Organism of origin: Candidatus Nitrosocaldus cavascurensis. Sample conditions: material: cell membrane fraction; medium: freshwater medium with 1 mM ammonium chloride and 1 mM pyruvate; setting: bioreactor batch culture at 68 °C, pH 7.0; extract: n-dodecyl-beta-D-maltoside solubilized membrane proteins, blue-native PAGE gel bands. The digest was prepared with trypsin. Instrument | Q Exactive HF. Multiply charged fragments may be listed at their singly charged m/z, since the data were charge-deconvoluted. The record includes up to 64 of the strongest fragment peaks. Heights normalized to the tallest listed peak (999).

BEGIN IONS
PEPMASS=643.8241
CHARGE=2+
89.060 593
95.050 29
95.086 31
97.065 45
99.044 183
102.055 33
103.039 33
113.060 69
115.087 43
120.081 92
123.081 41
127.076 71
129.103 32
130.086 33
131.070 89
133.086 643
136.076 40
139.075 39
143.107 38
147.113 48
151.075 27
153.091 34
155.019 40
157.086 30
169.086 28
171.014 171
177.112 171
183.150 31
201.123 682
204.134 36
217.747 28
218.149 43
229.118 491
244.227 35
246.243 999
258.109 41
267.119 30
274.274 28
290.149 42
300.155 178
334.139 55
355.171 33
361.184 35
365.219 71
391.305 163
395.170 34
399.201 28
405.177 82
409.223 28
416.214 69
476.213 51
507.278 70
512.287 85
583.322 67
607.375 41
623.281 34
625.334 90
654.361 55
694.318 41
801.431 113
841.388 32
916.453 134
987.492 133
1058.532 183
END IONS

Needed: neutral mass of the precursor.
1285.634 Da; that is (m/z − 1.00728) times 2.

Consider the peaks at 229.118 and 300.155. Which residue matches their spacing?
The residue mass of alanine (A) is 71.037, which matches the gap of 71.037.

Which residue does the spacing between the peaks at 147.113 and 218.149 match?
The residue matching the gap of 71.036 is alanine (A), residue mass 71.037.

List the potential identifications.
{"DLAADFAAFFAK": 0.99}

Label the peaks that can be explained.
y1 147.113, y2 218.149, y3 365.219, y4 512.287, y5 583.322, y6 654.361, y7 801.431, y8 916.453, y9 987.492, y10 1058.532, b2 229.118, b3 300.155, y1-H2O 129.103, y1-NH3 130.086, a2 201.123, internal-AAD 258.109, internal-FAA 290.149, internal-ADF 334.139, internal-AADF 405.177, Imm-F 120.081